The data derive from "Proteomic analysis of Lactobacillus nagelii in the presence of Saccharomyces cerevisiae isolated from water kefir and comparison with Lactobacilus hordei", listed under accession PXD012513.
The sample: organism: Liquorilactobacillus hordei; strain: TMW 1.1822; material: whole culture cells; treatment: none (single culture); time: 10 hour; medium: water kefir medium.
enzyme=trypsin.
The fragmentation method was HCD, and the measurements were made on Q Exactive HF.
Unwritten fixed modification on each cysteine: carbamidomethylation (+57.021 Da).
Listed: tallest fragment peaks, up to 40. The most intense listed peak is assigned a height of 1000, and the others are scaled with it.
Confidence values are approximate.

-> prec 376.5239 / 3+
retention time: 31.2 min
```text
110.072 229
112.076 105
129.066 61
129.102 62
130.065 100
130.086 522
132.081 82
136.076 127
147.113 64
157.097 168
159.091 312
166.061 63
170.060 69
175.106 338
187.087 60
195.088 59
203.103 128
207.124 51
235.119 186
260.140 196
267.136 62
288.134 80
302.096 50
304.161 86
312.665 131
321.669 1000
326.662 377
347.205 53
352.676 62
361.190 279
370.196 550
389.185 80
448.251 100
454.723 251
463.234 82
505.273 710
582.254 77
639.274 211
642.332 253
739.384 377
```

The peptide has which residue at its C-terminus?
Arginine, written R.

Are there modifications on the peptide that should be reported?
No, nothing to report.

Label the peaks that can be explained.
immonium H 110.072, immonium W 159.091, a(2)+ 175.106, internal-HG 195.088, b(2)+ 203.103, internal-PH-CO 207.124, internal-PH 235.119, internal-TW-CO 260.140, internal-TW 288.134, y(6)-H2O++ 312.665, y(6)++ 321.669, y(3)+ 347.205, a(3)+ 361.190, y(7)++ 370.196, b(3)+ 389.185, y(4)+ 448.251, y(8)-NH3++ 454.723, y(8)++ 463.234, y(5)+ 505.273, y(6)+ 642.332, y(7)+ 739.384

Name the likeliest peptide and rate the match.
TTWPHGTATR 99%

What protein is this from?
Xaa-Pro dipeptidase (BSQ49_06850, A0A3Q8CYN7, Liquorilactobacillus hordei), residues 191 to 200.